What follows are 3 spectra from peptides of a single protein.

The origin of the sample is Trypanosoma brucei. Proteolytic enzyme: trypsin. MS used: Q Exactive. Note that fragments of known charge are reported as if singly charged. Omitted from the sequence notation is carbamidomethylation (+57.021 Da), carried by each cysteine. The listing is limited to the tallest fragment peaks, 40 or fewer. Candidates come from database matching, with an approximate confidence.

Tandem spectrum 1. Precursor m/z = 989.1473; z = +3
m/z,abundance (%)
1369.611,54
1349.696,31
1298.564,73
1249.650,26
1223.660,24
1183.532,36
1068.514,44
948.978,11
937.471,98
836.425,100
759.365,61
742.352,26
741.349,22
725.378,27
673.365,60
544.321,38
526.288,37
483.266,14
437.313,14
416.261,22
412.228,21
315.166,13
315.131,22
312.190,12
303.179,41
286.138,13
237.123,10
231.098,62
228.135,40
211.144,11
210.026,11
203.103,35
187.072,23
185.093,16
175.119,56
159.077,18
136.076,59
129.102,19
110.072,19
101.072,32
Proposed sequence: LNSPPSYPTLVDAQLADDMTYEQLQR (0.99)
Peaks accounted for:
* 101.072 = immonium Q
* 136.076 = immonium Y
* 159.077 = int DA-28
* 175.119 = y1
* 185.093 = int SP
* 187.072 = int DA
* 228.135 = b2
* 286.138 = int VDA
* 303.179 = y2
* 312.190 = int PTL
* 315.131 = int DAQ
* 315.166 = b3
* 416.261 = y3
* 526.288 = int PTLVD
* 544.321 = y4
* 673.365 = y5
* 741.349 = b7-18
* 742.352 = b7-17
* 759.365 = b7
* 836.425 = y6
* 937.471 = y7
* 1068.514 = y8
* 1183.532 = y9
* 1298.564 = y10
* 1369.611 = y11

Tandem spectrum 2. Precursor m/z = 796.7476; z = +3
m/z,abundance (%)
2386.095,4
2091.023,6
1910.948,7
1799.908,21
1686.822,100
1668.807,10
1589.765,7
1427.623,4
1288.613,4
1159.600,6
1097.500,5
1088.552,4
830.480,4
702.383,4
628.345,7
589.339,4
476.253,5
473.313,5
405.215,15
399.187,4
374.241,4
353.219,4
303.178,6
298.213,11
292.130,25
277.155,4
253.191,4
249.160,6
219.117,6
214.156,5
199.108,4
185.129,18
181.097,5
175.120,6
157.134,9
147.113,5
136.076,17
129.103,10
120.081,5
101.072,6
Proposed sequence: LAIYQIPTAEEAEEKNDVNIK (0.99)
Peaks accounted for:
* 101.072 = immonium Q
* 129.103 = y1-18
* 136.076 = immonium Y
* 147.113 = y1
* 157.134 = a2
* 181.097 = int PT-18
* 185.129 = b2
* 199.108 = int PT
* 249.160 = int IY-28
* 277.155 = int IY
* 292.130 = int YQ
* 298.213 = b3
* 374.241 = y3
* 399.187 = int PTAE
* 405.215 = int IYQ
* 473.313 = y4
* 476.253 = int AIYQ
* 589.339 = b5
* 702.383 = y6
* 830.480 = y7
* 1088.552 = y9
* 1159.600 = y10
* 1589.765 = y14
* 1668.807 = y15-18
* 1686.822 = y15
* 1799.908 = y16
* 1910.948 = y17-17
* 2091.023 = y18

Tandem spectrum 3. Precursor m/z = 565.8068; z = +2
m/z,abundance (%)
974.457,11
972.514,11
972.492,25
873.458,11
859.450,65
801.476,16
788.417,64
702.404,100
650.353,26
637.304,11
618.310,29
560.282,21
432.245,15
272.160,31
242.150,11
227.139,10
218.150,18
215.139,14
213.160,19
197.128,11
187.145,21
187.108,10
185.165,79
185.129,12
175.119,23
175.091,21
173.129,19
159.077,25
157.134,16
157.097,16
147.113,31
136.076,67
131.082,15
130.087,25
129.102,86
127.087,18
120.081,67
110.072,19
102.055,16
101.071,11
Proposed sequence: SAIAGIADDVAK (0.99)
Peaks accounted for:
* 129.102 = y1-18
* 130.087 = y1-17
* 131.082 = a2
* 147.113 = y1
* 159.077 = b2
* 218.150 = y2
* 242.150 = int IAG
* 272.160 = b3
* 432.245 = y4
* 618.310 = y6
* 788.417 = y8
* 859.450 = y9

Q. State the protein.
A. ubiquitinyl hydrolase 1 (Tb09.211.4910, Q38D19).

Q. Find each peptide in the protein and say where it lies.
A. LAIYQIPTAEEAEEKNDVNIK (170-190), SAIAGIADDVAK (681-692), LNSPPSYPTLVDAQLADDMTYEQLQR (798-823).

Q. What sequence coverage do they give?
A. 59/1161 residues (5%).